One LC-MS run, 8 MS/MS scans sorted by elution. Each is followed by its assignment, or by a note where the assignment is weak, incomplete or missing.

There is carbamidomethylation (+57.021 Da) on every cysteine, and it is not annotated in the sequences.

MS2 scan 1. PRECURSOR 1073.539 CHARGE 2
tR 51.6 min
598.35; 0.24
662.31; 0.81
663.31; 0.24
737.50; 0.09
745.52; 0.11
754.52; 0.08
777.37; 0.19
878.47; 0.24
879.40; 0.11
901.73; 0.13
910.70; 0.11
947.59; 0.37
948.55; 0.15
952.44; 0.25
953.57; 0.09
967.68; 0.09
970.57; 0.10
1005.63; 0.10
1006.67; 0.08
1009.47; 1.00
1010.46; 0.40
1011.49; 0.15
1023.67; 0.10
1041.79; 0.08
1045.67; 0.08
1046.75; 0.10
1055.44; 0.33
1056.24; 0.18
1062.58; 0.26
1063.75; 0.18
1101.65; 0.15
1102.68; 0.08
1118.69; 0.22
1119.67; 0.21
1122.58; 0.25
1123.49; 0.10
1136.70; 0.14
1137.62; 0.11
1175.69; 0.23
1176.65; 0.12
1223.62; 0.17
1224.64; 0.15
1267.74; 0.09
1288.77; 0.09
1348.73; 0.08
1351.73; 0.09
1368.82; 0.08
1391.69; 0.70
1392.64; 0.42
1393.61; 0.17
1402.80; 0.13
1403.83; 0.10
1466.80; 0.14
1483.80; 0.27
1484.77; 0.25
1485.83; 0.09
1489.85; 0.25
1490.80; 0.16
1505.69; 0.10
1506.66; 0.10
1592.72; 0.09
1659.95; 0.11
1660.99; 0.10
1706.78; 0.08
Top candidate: VILLNSNPATIMTDPGM[+15.9949]ADR isolated at M+1, 95%; else VILLNSNPATIMTDP[+15.9949]GMADR isolated at M+1, 5%
The fragments leave the site open.
Modified residues: oxidation on M17
Cleavages seen: 11 of 19
Neutral mass: 2145.063 Da (M+1 peak)
Stretches of unproven order: V1-L3, P8-A9, P15-R20
Assigned peaks, assuming the first: {"662.31": "y6", "663.31": "y6 isotope", "737.50": "b7-NH3", "754.52": "b7", "777.37": "y7", "878.47": "y8", "879.40": "y8 isotope", "910.70": "y17++", "1005.63": "b10-H2O", "1009.47": "y9", "1010.46": "y9 isotope", "1023.67": "b10", "1118.69": "b11-H2O", "1122.58": "y10", "1123.49": "y10 isotope", "1136.70": "b11", "1137.62": "b11 isotope", "1223.62": "y11", "1224.64": "y11 isotope", "1267.74": "b12", "1351.73": "b13-NH3", "1368.82": "b13", "1391.69": "y13", "1392.64": "y13 isotope", "1466.80": "b14-NH3", "1483.80": "b14", "1484.77": "b14 isotope", "1505.69": "y14", "1506.66": "y14 isotope", "1592.72": "y15", "1706.78": "y16"}

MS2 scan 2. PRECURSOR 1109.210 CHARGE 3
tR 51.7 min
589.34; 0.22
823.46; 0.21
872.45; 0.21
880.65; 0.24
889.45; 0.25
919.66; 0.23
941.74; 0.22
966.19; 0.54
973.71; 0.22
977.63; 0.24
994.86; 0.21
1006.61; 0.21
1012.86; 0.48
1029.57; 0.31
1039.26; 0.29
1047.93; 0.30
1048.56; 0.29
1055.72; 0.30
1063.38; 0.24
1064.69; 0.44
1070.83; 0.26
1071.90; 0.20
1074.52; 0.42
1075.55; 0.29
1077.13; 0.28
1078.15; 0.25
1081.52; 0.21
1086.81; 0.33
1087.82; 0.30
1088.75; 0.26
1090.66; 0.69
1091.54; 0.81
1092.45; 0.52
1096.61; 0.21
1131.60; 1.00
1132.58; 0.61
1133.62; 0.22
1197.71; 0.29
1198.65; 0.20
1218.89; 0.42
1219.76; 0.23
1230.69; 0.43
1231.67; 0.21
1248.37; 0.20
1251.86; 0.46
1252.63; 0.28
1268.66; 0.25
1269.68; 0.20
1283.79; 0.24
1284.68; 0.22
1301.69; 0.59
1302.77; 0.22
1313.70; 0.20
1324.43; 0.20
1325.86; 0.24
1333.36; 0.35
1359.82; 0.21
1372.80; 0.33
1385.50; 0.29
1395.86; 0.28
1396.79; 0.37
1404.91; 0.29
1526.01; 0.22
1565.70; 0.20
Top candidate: AAAAASLGQAQDAAAQAQN[+0.9840]TAAAAVGNAQTAAGDAAGK, 50%; else AAAAASLGQAQDAAAQAQNTAAAAVGNAQTAAGDAAGK isolated at M+1, 25%; else AAAAASLGQAQDAAAQAQ[+0.9840]NTAAAAVGNAQTAAGDAAGK, 10%
The extra dalton could be deamidation or an isotope peak.
Neutral mass: 3324.608 Da
Assigned peaks, assuming the first: {"589.34": "y7", "872.45": "y10-NH3", "889.45": "y10", "977.63": "b22++", "1012.86": "b23++", "1029.57": "y23++", "1048.56": "b24++", "1055.72": "b12", "1074.52": "y12", "1075.55": "y12 isotope", "1131.60": "y13", "1132.58": "y13 isotope", "1197.71": "b14", "1198.65": "b14 isotope", "1230.69": "y14", "1231.67": "y14 isotope", "1268.66": "b15", "1269.68": "b15 isotope", "1301.69": "y15", "1302.77": "y15 isotope", "1372.80": "y16", "1395.86": "b32-H2O++", "1396.79": "b16", "1404.91": "b32++"}

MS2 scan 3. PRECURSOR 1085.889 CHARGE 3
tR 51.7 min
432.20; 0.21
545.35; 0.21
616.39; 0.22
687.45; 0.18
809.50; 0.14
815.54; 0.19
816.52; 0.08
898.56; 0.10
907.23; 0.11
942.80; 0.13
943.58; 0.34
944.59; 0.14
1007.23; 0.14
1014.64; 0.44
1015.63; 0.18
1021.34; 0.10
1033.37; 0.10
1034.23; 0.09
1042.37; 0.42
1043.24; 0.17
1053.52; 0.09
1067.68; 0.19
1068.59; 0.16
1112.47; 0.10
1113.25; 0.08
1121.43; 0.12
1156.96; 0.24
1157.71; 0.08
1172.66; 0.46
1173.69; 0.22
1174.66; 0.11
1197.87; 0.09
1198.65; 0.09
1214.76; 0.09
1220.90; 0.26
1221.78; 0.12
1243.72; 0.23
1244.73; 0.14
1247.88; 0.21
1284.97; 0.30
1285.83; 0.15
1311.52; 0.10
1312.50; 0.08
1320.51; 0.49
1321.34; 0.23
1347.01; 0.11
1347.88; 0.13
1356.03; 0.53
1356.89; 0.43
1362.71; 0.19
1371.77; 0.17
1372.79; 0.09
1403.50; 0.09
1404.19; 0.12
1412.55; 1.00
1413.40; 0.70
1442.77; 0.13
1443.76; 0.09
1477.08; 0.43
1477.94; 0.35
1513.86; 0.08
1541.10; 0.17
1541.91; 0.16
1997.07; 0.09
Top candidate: KQFEALQQQLQEAQ[+0.9840]AAAQASAAQQAALEQR, 30%; else KQFEALQQQLQ[+0.9840]EAQAAAQASAAQQAALEQR, 20%; else KQ[+0.9840]FEALQQQLQEAQAAAQASAAQQAALEQR, 10%; else KQFEALQ[+0.9840]QQLQEAQAAAQASAAQQAALEQR, 10%
Neutral mass: 3254.645 Da
Assigned peaks, assuming the first: {"432.20": "y3", "545.35": "y4", "616.39": "y5", "687.45": "y6", "815.54": "y7", "816.52": "y7 isotope", "898.56": "b16-H2O++", "943.58": "y8", "944.59": "y8 isotope", "1007.23": "b18++", "1014.64": "y9", "1015.63": "y9 isotope", "1042.37": "b19++", "1067.68": "y10-H2O", "1121.43": "b21++", "1156.96": "b22++", "1172.66": "y11", "1173.69": "y11 isotope", "1214.76": "b10", "1243.72": "y12", "1244.73": "y12 isotope", "1284.97": "b24++", "1320.51": "b25++", "1356.03": "b26++", "1371.77": "y13", "1372.79": "y13 isotope", "1412.55": "b27++", "1442.77": "y14", "1443.76": "y14 isotope", "1477.08": "b28++", "1513.86": "y15"}

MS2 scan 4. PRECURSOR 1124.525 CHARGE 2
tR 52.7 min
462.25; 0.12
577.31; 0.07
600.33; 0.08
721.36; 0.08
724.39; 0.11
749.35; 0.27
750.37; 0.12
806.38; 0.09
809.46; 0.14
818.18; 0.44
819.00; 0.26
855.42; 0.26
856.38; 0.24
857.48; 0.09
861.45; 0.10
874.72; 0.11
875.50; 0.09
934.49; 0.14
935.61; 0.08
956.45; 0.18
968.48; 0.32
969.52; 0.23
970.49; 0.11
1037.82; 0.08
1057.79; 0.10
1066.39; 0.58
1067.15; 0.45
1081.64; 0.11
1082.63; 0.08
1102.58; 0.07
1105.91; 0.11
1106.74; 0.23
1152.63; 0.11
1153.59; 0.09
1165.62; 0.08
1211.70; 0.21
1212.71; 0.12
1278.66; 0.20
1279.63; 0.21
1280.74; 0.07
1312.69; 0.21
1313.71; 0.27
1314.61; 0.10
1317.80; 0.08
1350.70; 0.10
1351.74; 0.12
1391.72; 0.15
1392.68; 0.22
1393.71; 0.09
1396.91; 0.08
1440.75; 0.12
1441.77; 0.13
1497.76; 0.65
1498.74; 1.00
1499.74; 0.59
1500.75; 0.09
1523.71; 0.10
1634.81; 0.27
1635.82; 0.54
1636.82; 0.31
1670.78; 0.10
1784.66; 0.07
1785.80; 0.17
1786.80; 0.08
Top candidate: DGYYIHGQCAIIMFDVTSR isolated at M+2, 80%; else DGYYIHGQ[+0.9840]CAIIMFDVTSR isolated at M+1, 20%
The extra dalton could be deamidation or an isotope peak.
Neutral mass: 2247.035 Da (M+2 peak)
Assigned peaks, assuming the first: {"462.25": "y4", "577.31": "y5", "721.36": "a6", "724.39": "y6", "749.35": "b6", "750.37": "b6 isotope", "806.38": "b7", "818.18": "y14++", "855.42": "y7", "874.72": "y15++", "934.49": "b8", "935.61": "b8 isotope", "956.45": "y16++", "968.48": "y8", "969.52": "y8 isotope", "1037.82": "y17++", "1066.39": "y18++", "1081.64": "y9", "1082.63": "y9 isotope", "1152.63": "y10", "1153.59": "y10 isotope", "1165.62": "b10", "1278.66": "b11", "1312.69": "y11", "1391.72": "b12", "1440.75": "y12", "1441.77": "y12 isotope", "1497.76": "y13", "1634.81": "y14", "1784.66": "b15"}

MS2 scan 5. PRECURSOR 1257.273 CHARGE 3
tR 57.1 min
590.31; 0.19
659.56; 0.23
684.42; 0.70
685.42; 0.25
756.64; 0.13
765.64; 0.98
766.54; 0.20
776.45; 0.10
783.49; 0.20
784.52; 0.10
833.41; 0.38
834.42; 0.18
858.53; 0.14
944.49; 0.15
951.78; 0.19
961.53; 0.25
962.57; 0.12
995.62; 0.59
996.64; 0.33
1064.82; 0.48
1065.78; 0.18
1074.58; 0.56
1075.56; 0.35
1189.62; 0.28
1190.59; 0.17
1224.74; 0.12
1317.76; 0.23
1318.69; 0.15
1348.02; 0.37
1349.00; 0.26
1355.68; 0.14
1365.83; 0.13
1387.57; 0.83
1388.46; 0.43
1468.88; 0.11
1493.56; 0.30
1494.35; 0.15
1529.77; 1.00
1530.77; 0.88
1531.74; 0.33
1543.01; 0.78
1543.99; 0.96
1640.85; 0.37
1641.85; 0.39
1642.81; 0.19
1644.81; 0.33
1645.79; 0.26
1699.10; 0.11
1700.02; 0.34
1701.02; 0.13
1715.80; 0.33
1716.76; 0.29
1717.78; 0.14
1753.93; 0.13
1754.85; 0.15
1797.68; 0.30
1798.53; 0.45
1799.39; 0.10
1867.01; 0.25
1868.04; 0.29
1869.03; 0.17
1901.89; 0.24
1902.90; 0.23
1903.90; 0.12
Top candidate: ITRPTDVPDSGLLCDLLWADPDKDIQGWGENDR isolated at M+2, 90%; else ITRPTDVPDSGLLCDLLWADPDKDIQ[+0.9840]GWGENDR isolated at M+1, 5%
The extra dalton could be deamidation or an isotope peak.
Modified residues: only the fixed ones
Cleavages seen: 18 of 32
Neutral mass: 3768.797 Da (M+2 peak)
Stretches of unproven order: I1-D6, P8-D9, S10-L13, C14-D15, P21-D22, G29-D32
Assigned peaks, assuming the first: {"590.31": "y5", "659.56": "y11++", "684.42": "b6", "685.42": "b6 isotope", "765.64": "y13++", "776.45": "y6", "783.49": "b7", "784.52": "b7 isotope", "833.41": "y7", "834.42": "y7 isotope", "858.53": "y15++", "944.49": "y8-NH3", "951.78": "y16++", "961.53": "y8", "962.57": "y8 isotope", "995.62": "b9", "996.64": "b9 isotope", "1064.82": "y18++", "1074.58": "y9", "1075.56": "y9 isotope", "1189.62": "y10", "1190.59": "y10 isotope", "1224.74": "a12", "1317.76": "y11", "1318.69": "y11 isotope", "1348.02": "b24++", "1365.83": "b13", "1387.57": "y24++", "1493.56": "y26++", "1529.77": "y13", "1530.77": "y13 isotope", "1543.01": "y27++", "1640.85": "b15", "1641.85": "b15 isotope", "1644.81": "y14", "1645.79": "y14 isotope", "1715.80": "y15", "1716.76": "y15 isotope", "1753.93": "b16", "1754.85": "b16 isotope", "1797.68": "b32++", "1867.01": "b17", "1868.04": "b17 isotope", "1901.89": "y16", "1902.90": "y16 isotope"}

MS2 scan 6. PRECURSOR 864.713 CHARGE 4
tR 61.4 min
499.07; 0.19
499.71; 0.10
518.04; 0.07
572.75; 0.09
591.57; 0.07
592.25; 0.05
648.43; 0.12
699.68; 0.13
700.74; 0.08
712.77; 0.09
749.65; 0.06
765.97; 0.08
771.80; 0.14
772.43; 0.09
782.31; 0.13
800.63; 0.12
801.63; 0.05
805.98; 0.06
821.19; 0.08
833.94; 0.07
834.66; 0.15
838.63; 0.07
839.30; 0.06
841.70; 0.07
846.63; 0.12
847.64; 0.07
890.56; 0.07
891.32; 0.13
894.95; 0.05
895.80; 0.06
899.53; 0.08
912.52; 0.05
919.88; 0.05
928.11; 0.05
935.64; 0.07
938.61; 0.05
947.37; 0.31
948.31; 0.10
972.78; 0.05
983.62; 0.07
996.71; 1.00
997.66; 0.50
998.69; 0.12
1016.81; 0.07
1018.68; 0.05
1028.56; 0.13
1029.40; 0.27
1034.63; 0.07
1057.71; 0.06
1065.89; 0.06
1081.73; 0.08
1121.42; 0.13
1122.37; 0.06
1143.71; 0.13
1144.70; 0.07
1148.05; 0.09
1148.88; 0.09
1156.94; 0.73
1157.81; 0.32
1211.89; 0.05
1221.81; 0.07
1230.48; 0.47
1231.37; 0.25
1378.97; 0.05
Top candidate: AAIRDPDPVVFLENEILYGQAFPVTPQVLDK isolated at M+1, 85%
Modified residues: none
Cleavages seen: 13 of 30
Neutral mass: 3454.823 Da (M+1 peak)
Stretches of unproven order: A1-V9, L12-E13, N14-I16, G19-Q20, P26-K31
Assigned peaks: {"499.07": "y9++", "518.04": "b10++", "572.75": "y10++", "591.57": "b11++", "699.68": "y6", "712.77": "b13++", "782.31": "y14++", "800.63": "y7", "801.63": "y7 isotope", "838.63": "y15++", "890.56": "b16++", "899.53": "y8", "935.64": "b9", "947.37": "b17++", "996.71": "y9", "997.66": "y9 isotope", "1028.56": "b18++", "1034.63": "b10", "1121.42": "b20++", "1143.71": "y10", "1144.70": "y10 isotope", "1156.94": "b21++", "1230.48": "b22++", "1378.97": "b25++"}

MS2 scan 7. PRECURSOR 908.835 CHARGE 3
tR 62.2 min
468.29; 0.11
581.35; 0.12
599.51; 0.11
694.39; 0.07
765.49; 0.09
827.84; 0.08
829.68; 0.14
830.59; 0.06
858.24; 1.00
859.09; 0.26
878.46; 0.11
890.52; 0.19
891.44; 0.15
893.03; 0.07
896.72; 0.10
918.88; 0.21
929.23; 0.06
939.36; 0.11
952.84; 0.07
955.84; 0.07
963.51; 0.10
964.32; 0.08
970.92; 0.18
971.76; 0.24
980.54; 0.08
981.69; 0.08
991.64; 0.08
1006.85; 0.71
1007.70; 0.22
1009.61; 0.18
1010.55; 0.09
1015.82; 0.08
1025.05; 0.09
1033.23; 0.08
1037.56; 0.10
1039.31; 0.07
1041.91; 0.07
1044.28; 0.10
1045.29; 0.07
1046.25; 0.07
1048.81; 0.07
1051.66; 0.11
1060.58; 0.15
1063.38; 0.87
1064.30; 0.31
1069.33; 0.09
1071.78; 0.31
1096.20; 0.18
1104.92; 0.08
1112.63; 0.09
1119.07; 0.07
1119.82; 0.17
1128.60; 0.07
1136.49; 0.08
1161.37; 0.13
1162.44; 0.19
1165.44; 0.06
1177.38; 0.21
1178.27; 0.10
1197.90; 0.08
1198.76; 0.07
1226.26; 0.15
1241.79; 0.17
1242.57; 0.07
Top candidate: ELQDIIAILGLDELSEEDRLIVAR isolated at M+1, 90%
Modified residues: none
Cleavages seen: 7 of 23
Neutral mass: 2723.483 Da (M+1 peak)
Stretches of unproven order: E1-Q3, L11-R24
Assigned peaks: {"468.29": "b4-H2O", "581.35": "b5-H2O", "694.39": "b6-H2O", "765.49": "b7-H2O", "829.68": "y14++", "858.24": "y15++", "878.46": "b8-H2O", "970.92": "y17++", "991.64": "b9-H2O", "1006.85": "y18++", "1009.61": "b9", "1010.55": "b9 isotope", "1063.38": "y19++", "1119.82": "y20++", "1177.38": "y21++"}

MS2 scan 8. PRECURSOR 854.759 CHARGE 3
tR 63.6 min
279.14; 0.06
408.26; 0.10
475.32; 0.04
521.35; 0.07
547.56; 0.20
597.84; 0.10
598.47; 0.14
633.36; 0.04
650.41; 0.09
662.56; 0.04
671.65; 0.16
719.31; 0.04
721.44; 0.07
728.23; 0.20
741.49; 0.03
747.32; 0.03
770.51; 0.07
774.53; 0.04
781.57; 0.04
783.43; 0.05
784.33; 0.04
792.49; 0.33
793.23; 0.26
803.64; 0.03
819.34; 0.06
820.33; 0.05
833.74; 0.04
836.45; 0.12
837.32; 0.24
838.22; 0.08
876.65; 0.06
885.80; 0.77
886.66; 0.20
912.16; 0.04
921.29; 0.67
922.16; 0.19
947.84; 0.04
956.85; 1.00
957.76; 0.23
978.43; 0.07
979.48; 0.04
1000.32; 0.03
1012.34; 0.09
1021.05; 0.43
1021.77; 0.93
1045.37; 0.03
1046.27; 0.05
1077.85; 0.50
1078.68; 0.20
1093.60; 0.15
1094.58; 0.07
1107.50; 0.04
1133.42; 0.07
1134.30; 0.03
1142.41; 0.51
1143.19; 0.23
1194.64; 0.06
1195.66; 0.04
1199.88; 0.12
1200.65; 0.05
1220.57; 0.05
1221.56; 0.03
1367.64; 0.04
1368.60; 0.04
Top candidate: YDELEAAWELFTPLLHEIESR isolated at M+1, 99%
Modified residues: none
Cleavages seen: 14 of 20
Neutral mass: 2561.255 Da (M+1 peak)
Stretches of unproven order: P13-L15, E17-R21
Assigned peaks: {"279.14": "b2", "408.26": "b3", "521.35": "b4", "547.56": "y9++", "597.84": "y10++", "633.36": "y5", "650.41": "b5", "671.65": "y11++", "721.44": "b6", "728.23": "y12++", "770.51": "y6", "792.49": "b7 or y13++", "885.80": "y14++", "921.29": "y15++", "956.85": "y16++", "978.43": "b8", "979.48": "b8 isotope", "1012.34": "y17-H2O++", "1021.05": "y17++", "1077.85": "y18++", "1093.60": "y9", "1094.58": "y9 isotope", "1107.50": "b9", "1142.41": "y19++", "1194.64": "y10", "1195.66": "y10 isotope", "1199.88": "y20++", "1220.57": "b10", "1221.56": "b10 isotope", "1367.64": "b11", "1368.60": "b11 isotope"}

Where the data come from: The sample was obtained from Chlamydomonas reinhardtii. Co-fractionation mass spectrometry (CF-MS) of Chlamydomonas reinhardtii native protein extracts, used to find conserved plant protein complexes. Whole-organism extract of strain UTEX 90 was separated by size exclusion and by ion exchange chromatography. An attempted nuclear extract of the cell-wall-less strain UTEX 2337 was separated by size exclusion. Each fraction was analysed by LC-MS/MS. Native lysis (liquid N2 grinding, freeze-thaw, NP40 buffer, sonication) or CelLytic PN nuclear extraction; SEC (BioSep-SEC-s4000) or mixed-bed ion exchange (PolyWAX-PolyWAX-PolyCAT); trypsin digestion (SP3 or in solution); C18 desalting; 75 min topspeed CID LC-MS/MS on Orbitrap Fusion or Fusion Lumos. Recorded for this sample: run type: fraction series; material: whole cells; fraction: 50. Proteolysis was carried out with trypsin. Frag. method: CID. Fragments were measured at unit resolution, so match them within 0.5 m/z.